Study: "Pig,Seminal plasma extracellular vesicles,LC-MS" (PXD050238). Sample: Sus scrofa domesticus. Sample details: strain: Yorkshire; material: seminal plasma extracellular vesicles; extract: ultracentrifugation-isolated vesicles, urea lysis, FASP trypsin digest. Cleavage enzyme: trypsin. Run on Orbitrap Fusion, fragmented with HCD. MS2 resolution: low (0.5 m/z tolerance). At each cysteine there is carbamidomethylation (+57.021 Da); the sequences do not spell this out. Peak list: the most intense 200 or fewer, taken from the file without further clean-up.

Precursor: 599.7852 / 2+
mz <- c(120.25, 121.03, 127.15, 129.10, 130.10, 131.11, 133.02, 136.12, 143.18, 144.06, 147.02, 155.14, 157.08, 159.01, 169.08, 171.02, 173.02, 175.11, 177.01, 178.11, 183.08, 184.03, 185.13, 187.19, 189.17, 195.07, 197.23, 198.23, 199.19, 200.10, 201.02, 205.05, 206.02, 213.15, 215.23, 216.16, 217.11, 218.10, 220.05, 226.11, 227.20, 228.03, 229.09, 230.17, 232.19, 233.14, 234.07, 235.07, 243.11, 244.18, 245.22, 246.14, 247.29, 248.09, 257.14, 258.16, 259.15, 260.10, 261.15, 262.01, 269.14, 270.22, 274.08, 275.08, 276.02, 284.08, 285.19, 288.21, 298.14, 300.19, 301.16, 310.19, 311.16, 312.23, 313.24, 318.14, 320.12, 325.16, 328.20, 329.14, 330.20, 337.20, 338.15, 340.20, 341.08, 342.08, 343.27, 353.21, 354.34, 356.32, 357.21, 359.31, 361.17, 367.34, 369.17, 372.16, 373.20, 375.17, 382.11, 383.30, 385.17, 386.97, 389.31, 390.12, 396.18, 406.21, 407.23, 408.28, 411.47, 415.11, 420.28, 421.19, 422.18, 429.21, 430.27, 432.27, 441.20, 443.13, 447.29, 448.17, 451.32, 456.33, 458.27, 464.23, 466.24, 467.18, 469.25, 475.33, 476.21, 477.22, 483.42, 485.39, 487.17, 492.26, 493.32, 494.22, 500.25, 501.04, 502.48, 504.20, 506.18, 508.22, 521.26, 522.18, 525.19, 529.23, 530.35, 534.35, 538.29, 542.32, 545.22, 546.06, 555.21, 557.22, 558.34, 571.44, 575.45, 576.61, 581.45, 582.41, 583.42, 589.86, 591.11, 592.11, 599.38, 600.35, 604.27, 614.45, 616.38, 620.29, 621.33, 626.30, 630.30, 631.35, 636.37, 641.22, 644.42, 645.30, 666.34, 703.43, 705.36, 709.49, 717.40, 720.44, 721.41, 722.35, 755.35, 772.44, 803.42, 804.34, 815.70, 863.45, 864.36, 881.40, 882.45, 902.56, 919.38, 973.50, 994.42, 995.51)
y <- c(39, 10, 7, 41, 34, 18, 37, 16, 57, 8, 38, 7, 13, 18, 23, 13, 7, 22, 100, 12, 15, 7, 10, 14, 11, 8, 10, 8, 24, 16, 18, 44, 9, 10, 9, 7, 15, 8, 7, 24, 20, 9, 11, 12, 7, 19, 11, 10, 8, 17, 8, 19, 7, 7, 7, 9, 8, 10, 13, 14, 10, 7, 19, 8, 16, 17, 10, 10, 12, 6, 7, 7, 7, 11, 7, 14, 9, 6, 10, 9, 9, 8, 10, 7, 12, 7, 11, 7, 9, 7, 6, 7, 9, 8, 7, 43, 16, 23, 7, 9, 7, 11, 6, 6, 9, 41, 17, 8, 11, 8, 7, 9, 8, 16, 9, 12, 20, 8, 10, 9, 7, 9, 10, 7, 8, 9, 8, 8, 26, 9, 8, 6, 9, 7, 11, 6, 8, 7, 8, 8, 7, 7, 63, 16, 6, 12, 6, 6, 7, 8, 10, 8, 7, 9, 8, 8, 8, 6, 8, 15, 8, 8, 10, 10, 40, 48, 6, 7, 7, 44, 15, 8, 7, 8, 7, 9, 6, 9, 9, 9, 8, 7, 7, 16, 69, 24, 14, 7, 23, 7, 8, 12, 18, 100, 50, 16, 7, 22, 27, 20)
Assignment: GFICTVDCVK (confidence 99%)
Molecular formula: C51H83N13O16S2 | Calculated mass: 1197.5522 Da | Matched intensity: 28% | Bond coverage: 8 of 9 | Measured neutral mass: 1197.556 Da
Peak annotations: 120.25 immonium F, 129.10 y1-H2O, 147.02 y1, 177.01 a2, 205.05 b2, 246.14 y2, 300.19 b3-H2O, 318.14 b3, 406.21 y3, 504.20 y4-NH3, 521.26 y4, 522.18 y4 isotope, 620.29 y5, 621.33 y5 isotope, 721.41 y6, 722.35 y6 isotope, 881.40 y7, 882.45 y7 isotope, 994.42 y8, 995.51 y8 isotope